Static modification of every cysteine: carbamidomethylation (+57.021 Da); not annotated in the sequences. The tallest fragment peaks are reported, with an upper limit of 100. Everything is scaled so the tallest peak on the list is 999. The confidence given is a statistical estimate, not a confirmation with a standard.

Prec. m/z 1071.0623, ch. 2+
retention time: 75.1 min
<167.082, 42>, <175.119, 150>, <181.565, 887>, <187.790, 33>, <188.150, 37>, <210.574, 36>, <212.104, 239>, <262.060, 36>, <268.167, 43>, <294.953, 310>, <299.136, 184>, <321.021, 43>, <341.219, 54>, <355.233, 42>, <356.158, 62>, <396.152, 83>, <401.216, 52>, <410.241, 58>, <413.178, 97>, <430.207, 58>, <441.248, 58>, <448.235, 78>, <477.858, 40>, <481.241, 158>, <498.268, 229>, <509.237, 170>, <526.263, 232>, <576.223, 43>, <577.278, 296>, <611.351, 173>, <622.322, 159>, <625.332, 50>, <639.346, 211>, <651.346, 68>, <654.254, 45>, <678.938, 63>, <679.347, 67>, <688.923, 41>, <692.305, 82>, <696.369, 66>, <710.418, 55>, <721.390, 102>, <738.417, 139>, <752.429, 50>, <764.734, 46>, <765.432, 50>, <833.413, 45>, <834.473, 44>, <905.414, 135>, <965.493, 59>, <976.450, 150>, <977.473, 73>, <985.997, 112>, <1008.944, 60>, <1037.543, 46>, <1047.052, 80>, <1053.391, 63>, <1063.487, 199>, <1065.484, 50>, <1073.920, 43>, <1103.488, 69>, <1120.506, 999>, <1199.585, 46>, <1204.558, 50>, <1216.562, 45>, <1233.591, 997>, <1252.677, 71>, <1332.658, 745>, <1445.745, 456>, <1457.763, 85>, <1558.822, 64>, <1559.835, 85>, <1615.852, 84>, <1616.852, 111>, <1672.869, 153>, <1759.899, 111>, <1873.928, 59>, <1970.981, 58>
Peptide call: GIPNSGGLLVLGSANVDECLR
Reliability: 99%
Lower-ranked matches: none
Chemical formula: C90H153N27O31S | Theoretical neutral mass: 2140.0947 Da | Precursor mass error: +7.2 ppm | Intensity explained: 62% | Bonds covered: 17 of 20 | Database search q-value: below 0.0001 | Source protein: Glutamine-dependent NAD(+) synthetase (QNS1, P38795) | Taxon: Saccharomyces cerevisiae | Measured neutral mass: 2140.110 Da | Order not shown by the fragments: G1-I2, N15-V16, C19-L20
Assignments: 175.119 y1, 448.235 y3, 577.278 y4, 692.305 y5, 905.414 y7, 976.450 y8, 1063.487 y9, 1120.506 y10, 1233.591 y11, 1332.658 y12, 1445.745 y13, 1558.822 y14, 1615.852 y15, 1672.869 y16, 1759.899 y17, 1970.981 y19, 985.997 y19^2, 268.167 b3, 526.263 b6, 696.369 b8, 1103.488 y10-NH3, 1216.562 y11-NH3, 509.237 b6-NH3, 679.347 b8-NH3, 498.268 a6, 212.104 int(PN), 299.136 int(PNS), 341.219 int(GGLL), 356.158 int(PNSG), 413.178 int(PNSGG), 1559.835 y14+i, 1616.852 y15+i

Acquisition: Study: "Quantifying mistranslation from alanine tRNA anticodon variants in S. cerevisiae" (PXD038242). Sample source (organism): Saccharomyces cerevisiae. Conditions of this sample: material: cells; medium: medium lacking leucine and uracil. Digest: trypsin. Run on Orbitrap Eclipse, fragmented with HCD.